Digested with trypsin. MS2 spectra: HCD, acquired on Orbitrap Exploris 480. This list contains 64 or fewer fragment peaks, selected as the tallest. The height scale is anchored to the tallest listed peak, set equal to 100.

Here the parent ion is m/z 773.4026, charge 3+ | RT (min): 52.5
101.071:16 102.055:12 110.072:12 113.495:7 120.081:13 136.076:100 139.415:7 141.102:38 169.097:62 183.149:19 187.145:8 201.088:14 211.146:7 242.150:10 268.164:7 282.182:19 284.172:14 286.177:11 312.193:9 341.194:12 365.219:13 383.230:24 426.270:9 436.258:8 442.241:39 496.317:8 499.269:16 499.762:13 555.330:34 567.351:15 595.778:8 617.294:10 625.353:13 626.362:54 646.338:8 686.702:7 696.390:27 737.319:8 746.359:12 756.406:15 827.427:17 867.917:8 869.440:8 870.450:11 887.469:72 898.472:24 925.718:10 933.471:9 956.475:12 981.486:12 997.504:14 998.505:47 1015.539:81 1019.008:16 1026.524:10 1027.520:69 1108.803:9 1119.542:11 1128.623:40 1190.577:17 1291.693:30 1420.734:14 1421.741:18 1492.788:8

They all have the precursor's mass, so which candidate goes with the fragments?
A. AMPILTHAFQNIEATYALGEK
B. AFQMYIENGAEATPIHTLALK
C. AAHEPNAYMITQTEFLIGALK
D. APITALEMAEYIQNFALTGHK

Which one? D, APITALEMAEYIQNFALTGHK.

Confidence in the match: almost certain
Peaks accounted for: imm(Q) 101.071; imm(E) 102.055; imm(H) 110.072; imm(F) 120.081; imm(Y) 136.076; a2 141.102; b2 169.097; internal PI-CO 183.149; internal AE 201.088; internal PI 211.146; internal IQ 242.150; internal ITA-H2O 268.164; b3 282.182; y2 284.172; internal ITA 286.177; internal PIT 312.193; y3 341.194; b4-H2O 365.219; b4 383.230; b5-H2O 436.258; y4 442.241; internal PITAL 496.317; y9-H2O^2 499.269; y9-NH3^2 499.762; y5 555.330; b6 567.351; internal PITALE 625.353; y6 626.362; y11^2 646.338; b7 696.390; y7-NH3 756.406; b8 827.427; y15-NH3^2 867.917; y8-NH3 870.450; y8 887.469; b9 898.472; y9-H2O 997.504; y9-NH3 998.505; y9 1015.539; y18^2 1019.008; b10 1027.520; y10 1128.623; b11 1190.577; y11 1291.693; y12 1420.734; y12 M+1 1421.741